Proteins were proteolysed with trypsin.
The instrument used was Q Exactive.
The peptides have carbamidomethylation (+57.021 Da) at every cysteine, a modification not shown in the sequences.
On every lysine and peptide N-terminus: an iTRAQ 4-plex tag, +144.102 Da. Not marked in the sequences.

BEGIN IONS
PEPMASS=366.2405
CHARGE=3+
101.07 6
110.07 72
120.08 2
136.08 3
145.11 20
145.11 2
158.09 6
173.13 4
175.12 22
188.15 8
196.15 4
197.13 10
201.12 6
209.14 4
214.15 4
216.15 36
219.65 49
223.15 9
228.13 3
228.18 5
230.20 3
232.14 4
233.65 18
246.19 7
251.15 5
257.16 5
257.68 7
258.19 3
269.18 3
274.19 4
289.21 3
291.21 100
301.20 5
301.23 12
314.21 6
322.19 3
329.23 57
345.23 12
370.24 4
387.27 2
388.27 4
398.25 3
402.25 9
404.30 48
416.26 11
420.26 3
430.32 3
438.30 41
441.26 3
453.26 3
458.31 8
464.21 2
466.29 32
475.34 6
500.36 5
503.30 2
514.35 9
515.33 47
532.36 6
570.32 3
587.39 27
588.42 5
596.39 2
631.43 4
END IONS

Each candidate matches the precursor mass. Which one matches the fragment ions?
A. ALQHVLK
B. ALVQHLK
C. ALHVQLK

C = ALHVQLK.

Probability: 99%
What each peak is:
mz,ion
101.07,imm Q
110.07,imm H
145.11,tag ion
188.15,a1
216.15,b1
223.15,int(LH-CO)
228.13,int(VQ)
233.65,b3²⁺
251.15,int(LH)
274.19,y1-NH3
291.21,y1
301.23,a2
329.23,b2
387.27,y2-NH3
404.30,y2
438.30,a3
466.29,b3
514.35,y3-H2O
515.33,y3-NH3
532.36,y3
631.43,y4